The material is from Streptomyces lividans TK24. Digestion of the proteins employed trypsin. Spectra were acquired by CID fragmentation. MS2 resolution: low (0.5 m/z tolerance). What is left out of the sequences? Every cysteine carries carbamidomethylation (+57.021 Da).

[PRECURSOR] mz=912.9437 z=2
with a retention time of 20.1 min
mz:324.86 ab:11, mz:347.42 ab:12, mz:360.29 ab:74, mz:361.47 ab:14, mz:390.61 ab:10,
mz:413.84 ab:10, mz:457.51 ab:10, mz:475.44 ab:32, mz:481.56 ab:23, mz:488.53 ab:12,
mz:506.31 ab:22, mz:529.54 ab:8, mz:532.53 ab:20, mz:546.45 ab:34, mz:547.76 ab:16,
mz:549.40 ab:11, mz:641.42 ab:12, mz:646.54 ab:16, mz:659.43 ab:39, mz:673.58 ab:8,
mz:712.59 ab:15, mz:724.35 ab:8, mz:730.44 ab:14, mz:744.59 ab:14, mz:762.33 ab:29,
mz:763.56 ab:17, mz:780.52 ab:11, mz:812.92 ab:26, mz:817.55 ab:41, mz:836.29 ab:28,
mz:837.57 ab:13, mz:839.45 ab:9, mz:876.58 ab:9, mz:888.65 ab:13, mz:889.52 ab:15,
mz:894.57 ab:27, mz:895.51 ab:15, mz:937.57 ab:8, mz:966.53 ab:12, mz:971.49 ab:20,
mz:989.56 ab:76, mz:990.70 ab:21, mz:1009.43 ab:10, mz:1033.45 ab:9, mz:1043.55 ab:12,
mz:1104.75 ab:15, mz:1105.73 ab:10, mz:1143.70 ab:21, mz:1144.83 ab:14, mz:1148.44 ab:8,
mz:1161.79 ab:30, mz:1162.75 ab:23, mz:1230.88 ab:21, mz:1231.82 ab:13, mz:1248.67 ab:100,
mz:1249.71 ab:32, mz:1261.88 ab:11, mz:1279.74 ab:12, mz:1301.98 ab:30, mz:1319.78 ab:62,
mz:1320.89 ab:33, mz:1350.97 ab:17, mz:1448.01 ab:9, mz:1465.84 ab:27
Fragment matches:
360.29  y3
361.47  y3 iso1
475.44  y4
506.31  b5
546.45  y5
549.40  a6
641.42  y6-H2O
659.43  y6
712.59  y7-H2O
730.44  y7
817.55  y8
836.29  b9
888.65  y9
937.57  b10
989.56  y10
990.70  y10 iso1
1104.75  y11
1105.73  y11 iso1
1143.70  y12-H2O
1144.83  y12-H2O iso1
1161.79  y12
1162.75  y12 iso1
1248.67  y13
1249.71  y13 iso1
1279.74  b14
1319.78  y14
1320.89  y14 iso1
1465.84  b16 or y15-NH3
First choice: AEAAYASGDTASALAN(+0.98)GRK
Confidence in the match: 0.95
Other contenders: n/a
PTMs: deamidation on N16 | Formula: C75H121N23O30 | Precursor error: +4.3 ppm | Cleavages seen: 12 of 18 | Protein's organism: Streptomyces lividans | Observed mass: 1823.873 Da | Residues whose order the peaks leave open: A1-Y5, G17-K19